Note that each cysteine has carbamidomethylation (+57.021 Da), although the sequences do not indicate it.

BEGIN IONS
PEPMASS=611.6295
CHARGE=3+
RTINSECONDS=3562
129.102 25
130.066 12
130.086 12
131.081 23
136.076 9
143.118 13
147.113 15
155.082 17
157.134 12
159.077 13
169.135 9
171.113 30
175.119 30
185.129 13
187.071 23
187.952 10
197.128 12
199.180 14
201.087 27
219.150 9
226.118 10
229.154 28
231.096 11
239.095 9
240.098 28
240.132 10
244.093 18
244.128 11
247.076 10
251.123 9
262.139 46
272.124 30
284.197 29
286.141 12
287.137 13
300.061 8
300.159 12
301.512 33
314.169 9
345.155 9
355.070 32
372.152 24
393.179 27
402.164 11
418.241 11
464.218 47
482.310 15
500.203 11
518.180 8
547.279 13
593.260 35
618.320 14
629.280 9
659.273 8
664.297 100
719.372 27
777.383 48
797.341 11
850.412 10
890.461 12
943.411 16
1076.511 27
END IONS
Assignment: SAQDQQVGELIAEAMDK (99%)
Chemical formula: C75H125N21O30S | Mass error: +2.4 ppm | Explained intensity: 48% | Bonds covered: 12 of 16 | Source protein: Chaperonin GroEL (groL, A0ABY6IDB0) | Location: 150-166 | Measured neutral mass: 1831.867 Da | Peptide ends: one end was not made by the enzyme | Residues whose order the peaks leave open: S1-A2, Q5-V7, G8-E9
Matched peaks: 147.113 (y1); 262.139 (y2); 393.179 (y3); 464.218 (y4); 593.260 (y5); 664.297 (y6); 777.383 (y7); 890.461 (y8); 1076.511 (y10); 159.077 (b2); 287.137 (b3); 402.164 (b4); 943.411 (b9); 129.102 (y1-H2O); 130.086 (y1-NH3); 244.128 (y2-H2O); 797.341 (b8-NH3); 131.081 (a2); 272.124 (int. AEA); 286.141 (int. VGE); 314.169 (int. IAE); 372.152 (int. QDQ)

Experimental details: Organism(s): Streptomyces peucetius subsp. caesius. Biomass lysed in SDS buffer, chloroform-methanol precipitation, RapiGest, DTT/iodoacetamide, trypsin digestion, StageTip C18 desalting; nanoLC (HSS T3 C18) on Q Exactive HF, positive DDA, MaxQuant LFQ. The digestion used trypsin. MS2 spectra: HCD, acquired on Q Exactive HF.